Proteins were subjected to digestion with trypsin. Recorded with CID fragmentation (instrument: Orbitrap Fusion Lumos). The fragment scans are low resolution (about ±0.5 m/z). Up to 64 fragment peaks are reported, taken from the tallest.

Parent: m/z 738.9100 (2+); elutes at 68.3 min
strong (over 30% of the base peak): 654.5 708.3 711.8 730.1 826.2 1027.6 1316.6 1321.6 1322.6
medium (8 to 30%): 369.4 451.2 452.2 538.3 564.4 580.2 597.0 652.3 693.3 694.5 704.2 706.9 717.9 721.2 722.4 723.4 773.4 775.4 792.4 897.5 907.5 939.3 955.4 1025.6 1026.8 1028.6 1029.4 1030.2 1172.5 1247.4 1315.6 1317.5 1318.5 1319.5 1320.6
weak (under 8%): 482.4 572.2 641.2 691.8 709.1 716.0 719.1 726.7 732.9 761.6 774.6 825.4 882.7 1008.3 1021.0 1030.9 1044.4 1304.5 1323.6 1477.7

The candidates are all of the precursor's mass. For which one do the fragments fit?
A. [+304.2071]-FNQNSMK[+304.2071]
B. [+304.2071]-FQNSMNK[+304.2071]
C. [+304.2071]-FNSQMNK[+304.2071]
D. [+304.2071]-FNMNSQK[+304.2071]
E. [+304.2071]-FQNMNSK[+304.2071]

Answer E: [+304.2071]-FQNMNSK[+304.2071]. Matched b and y ions stand at 5 for A, 7 for B, 4 for C, 4 for D and 10 for E.

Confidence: 0.99
Marked peaks:
- 730.1: prec-H2O^2
- 1025.6: y6
- 452.2: b1
- 451.2: y1
- 652.3: y3
- 580.2: b2
- 897.5: y5
- 1026.8: y6 isotope
- 694.5: b3
- 939.3: b5
- 538.3: y2
- 825.4: b4